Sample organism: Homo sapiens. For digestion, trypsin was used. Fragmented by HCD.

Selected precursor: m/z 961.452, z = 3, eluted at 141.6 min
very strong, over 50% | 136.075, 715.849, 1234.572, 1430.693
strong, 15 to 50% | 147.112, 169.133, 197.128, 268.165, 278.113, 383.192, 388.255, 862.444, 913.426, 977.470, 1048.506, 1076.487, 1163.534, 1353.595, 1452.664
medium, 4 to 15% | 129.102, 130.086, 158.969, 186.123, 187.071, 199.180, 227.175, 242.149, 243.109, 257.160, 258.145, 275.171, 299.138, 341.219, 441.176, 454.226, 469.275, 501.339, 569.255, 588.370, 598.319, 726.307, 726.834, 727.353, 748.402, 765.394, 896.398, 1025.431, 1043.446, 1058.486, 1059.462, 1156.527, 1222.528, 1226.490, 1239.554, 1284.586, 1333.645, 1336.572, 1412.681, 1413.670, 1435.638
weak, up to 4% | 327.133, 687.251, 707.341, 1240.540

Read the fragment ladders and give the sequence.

Charge 3+ and m/z 961.452 put the neutral mass of the precursor at 2881.334 Da.

The y series is read from the C-terminus and starts from water plus a proton (19.018):
y1 147.112: +128.094 = K
y2 275.171: +128.059 = Q
y3 388.255: +113.084 = L/I
y4 501.339: +113.084 = L/I
y5 588.370: +87.031 = S
y6 748.402: +160.032 = C(+57.02)
y7 862.444: +114.042 = N
y8 977.470: +115.026 = D
y9 1048.506: +71.036 = A
y10 1163.534: +115.028 = D
y11 1234.572: +71.038 = A
y12 1333.645: +99.073 = V
y13 1430.693: +97.048 = P
Difference between MH+ and the last y ion: 1451.65 = a gap (residues unknown)

b series, read from the N-terminus, starting from a proton (1.007):
b2 227.175: +226.168 = tentatively L/I + L/I
b3 341.219: +114.044 = N
b4 469.275: +128.056 = Q
b5 598.319: +129.044 = E
b 913.426: +315.107 = perhaps E + W (order unknown)
b 1076.487: +163.061 = Y
b 1239.554: +163.067 = Y
b 1353.595: +114.041 = N
b 1452.664: +99.069 = V

Result: [226.168]NQE[315.107]YYNVPVADADNC(cam)SLLQK, incomplete where a mass is shown. Mass does not tell L from I, so L stands for either.

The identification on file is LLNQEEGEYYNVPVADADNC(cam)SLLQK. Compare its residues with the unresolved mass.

226.168 Da is LL, whose residues add up to 226.168.
315.107 Da is EGE, whose residues add up to 315.107.
Its calculated mass is 2881.344 Da, and the precursor gives 2881.334.

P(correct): 0.99
Peak annotations: 147.112: y1, 275.171: y2, 388.255: y3, 501.339: y4, 588.370: y5, 748.402: y6, 862.444: y7, 977.470: y8, 1048.506: y9, 1163.534: y10, 1234.572: y11, 1333.645: y12, 1430.693: y13, 715.849: y13++, 227.175: b2, 341.219: b3, 469.275: b4, 598.319: b5, 913.426: b8, 1076.487: b9, 1239.554: b10, 1353.595: b11, 1452.664: b12, 129.102: y1-H2O, 130.086: y1-NH3, 257.160: y2-H2O, 258.145: y2-NH3, 1412.681: y13-H2O, 1413.670: y13-NH3, 707.341: y13-NH3++, 896.398: b8-NH3, 1058.486: b9-H2O, 1059.462: b9-NH3, 1222.528: b10-NH3, 1336.572: b11-NH3, 1435.638: b12-NH3, 199.180: a2, 169.133: internal VP-CO, 187.071: internal EG, 197.128: internal VP, 242.149: internal LQ, 243.109: internal NQ, 268.165: internal PVA, 278.113: internal YN, 299.138: internal YY-CO, 327.133: internal YY, 383.192: internal PVAD, 441.176: internal YYN, 454.226: internal PVADA, 569.255: internal PVADAD, 136.075: imm. Y